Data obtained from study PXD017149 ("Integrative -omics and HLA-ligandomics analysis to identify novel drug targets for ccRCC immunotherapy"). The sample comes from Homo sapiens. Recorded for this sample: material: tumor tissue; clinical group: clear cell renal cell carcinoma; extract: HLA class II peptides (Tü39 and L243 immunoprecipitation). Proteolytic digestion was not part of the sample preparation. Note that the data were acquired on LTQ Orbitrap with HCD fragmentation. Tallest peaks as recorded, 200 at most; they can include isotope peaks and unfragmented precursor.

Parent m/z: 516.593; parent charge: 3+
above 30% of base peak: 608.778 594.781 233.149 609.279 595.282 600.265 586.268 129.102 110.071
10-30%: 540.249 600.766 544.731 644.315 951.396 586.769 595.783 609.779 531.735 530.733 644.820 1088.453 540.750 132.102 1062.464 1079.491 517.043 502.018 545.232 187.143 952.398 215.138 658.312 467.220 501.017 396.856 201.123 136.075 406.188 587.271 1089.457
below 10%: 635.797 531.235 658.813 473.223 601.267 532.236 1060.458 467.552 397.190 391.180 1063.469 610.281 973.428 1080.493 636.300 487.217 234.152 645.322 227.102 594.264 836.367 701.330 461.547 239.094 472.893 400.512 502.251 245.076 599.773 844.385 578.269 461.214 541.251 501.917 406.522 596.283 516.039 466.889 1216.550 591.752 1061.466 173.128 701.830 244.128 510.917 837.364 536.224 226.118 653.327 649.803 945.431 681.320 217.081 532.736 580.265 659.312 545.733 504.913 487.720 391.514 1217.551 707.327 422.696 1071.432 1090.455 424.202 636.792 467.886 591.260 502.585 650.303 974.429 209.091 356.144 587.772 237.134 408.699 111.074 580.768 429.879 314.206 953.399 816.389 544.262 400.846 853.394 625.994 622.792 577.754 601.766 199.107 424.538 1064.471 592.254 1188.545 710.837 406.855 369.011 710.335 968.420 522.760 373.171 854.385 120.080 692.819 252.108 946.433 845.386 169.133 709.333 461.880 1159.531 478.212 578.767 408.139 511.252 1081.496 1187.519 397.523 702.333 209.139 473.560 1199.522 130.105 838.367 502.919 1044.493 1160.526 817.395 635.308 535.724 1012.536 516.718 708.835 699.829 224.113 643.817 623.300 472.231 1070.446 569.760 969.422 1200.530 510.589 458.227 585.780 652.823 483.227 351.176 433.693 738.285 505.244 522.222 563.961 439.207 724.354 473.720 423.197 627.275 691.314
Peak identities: 132.102: y1 +L | 233.149: y2 +T | 1012.536: y9 | 652.823: y11(2+) +EY | 710.335: y12(2+) +D | 244.128: b2 +KD | 373.171: b3 +E | 433.693: b7(2+) | 483.227: b8(2+) +V | 1079.491: b9 +N | 540.249: b9(2+) | 1216.550: b10 +H | 608.778: b10(2+) | 658.312: b11(2+) +V | 708.835: b12(2+) +T | 215.138: y2-H2O | 314.206: y3-H2O | 643.817: y11-H2O(2+) | 644.315: y11-NH3(2+) | 701.330: y12-H2O(2+) | 226.118: b2-H2O | 227.102: b2-NH3 | 356.144: b3-NH3 | 1062.464: b9-NH3 | 531.735: b9-NH3(2+) | 1199.522: b10-NH3 | 599.773: b10-H2O(2+) | 600.265: b10-NH3(2+) | 649.803: b11-NH3(2+) | 699.829: b12-H2O(2+) | 510.589: prec-H2O(3+) | 510.917: prec-NH3(3+) | 173.128: internal-VT-CO | 201.123: internal-VT | 209.139: internal-HV-CO | 217.081: internal-DE-CO | 224.113: internal-NH-CO | 237.134: internal-HV | 245.076: internal-DE | 252.108: internal-NH | 351.176: internal-VNH | 408.139: internal-DEY | 110.071: imm H | 136.075: imm Y | 111.074: imm H M+1 | 234.152: y2 M+1 | 511.252: prec-NH3(3+) M+1 | 532.236: b9-NH3(2+) M+1 | 532.736: b9-NH3(2+) M+2 | 540.750: b9(2+) M+1 | 541.251: b9(2+) M+2 | 600.766: b10-NH3(2+) M+1 | 601.267: b10-NH3(2+) M+2 | 601.766: b10-NH3(2+) M+3 | 609.279: b10(2+) M+1 | 609.779: b10(2+) M+2 | 610.281: b10(2+) M+3 | 644.820: y11-NH3(2+) M+1 | 645.322: y11-NH3(2+) M+2 | 650.303: b11-NH3(2+) M+1 | 658.813: b11(2+) M+1 | 659.312: b11(2+) M+2 | 701.830: y12-H2O(2+) M+1 | 702.333: y12-H2O(2+) M+2 | 709.333: b12(2+) M+1 | 710.837: y12(2+) M+1 | 1063.469: b9-NH3 M+1 | 1064.471: b9-NH3 M+2 | 1080.493: b9 M+1 | 1081.496: b9 M+2 | 1200.530: b10-NH3 M+1 | 1217.551: b10 M+1
Top candidate: KDEYACRVNHVTL (prob. 99%)
Mods: none; Theoretical neutral mass: 1546.7562 Da; Protein match: Beta-2-microglobulin (B2M, P61769); Protein's organism: Homo sapiens